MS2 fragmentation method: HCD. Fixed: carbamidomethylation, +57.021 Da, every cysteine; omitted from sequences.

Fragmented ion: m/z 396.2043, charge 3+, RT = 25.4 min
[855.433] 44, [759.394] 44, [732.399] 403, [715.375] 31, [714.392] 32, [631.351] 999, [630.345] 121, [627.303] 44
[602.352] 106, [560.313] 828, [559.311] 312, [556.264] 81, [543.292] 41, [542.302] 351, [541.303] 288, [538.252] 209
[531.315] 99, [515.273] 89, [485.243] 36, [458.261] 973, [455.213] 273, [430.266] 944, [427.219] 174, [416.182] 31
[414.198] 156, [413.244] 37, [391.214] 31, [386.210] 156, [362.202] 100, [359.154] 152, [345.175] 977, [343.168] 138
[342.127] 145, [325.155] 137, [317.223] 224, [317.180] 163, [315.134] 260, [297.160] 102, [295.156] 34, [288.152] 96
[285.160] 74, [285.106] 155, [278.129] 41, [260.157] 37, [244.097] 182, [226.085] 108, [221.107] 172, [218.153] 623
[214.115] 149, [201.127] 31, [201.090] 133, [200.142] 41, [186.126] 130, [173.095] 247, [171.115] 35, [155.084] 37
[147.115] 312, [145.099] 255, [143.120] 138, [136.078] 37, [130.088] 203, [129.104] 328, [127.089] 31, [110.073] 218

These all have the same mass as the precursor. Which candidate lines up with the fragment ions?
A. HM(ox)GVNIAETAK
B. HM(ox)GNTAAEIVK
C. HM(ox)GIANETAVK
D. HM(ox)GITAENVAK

D fits best. Matched b and y ions per candidate: 4 for A, 3 for B, 6 for C and 11 for D.

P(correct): 0.99
Peak annotations:
631.351  y6
560.313  y5
218.153  y2
732.399  y7
542.302  y5-18
129.104  y1-18
147.115  y1
455.213  b4
315.134  internal-AEN
317.223  y3
110.073  Imm-H
538.252  b5-18
130.088  y1-17
427.219  a4
221.107  b2-64
285.106  b2
342.127  b3
343.168  internal-ENV
325.155  internal-ENV-18
556.264  b5
285.160  internal-NVA
627.303  b6
278.129  b3-64
200.142  y2-18
714.392  y7-18
391.214  b4-64
715.375  y7-17
416.182  internal-TAEN
201.127  y2-17